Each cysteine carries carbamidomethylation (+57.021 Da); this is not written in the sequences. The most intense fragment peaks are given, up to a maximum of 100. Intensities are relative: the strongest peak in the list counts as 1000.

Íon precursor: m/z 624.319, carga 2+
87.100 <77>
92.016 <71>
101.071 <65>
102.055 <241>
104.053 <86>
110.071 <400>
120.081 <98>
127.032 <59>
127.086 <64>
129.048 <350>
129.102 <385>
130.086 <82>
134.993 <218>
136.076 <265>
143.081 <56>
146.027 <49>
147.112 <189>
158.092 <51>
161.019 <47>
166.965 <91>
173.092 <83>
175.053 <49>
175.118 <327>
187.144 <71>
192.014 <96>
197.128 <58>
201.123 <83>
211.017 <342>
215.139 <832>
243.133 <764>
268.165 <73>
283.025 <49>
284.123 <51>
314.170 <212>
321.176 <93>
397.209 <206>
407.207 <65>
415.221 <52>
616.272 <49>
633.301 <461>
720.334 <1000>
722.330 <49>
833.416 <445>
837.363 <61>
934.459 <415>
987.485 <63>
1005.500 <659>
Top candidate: LEATISPETMR, probability 99%
Modified residues: none
Cleavages seen: 7 of 10
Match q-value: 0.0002
Species: Homo sapiens
Precursor neutral mass: 1246.623 Da
Annotated peaks: y1 at 175.118, y3 at 407.207, y5 at 633.301, y6 at 720.334, y7 at 833.416, y8 at 934.459, y9 at 1005.500, b2 at 243.133, b3 at 314.170, b4 at 415.221, y1-17 at 158.092, y5-17 at 616.272, y9-18 at 987.485, b4-18 at 397.209, a2 at 215.139, internal AT at 173.092, internal IS at 201.123, immonium E at 102.055, immonium M at 104.053

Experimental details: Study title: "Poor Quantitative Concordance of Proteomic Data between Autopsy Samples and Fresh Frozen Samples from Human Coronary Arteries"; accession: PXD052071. The sample material stems from Homo sapiens. Experimental condition: material: left anterior descending coronary artery, proximal segment. Proteins were digested with trypsin. MS2 spectra: HCD, acquired on Q Exactive HF.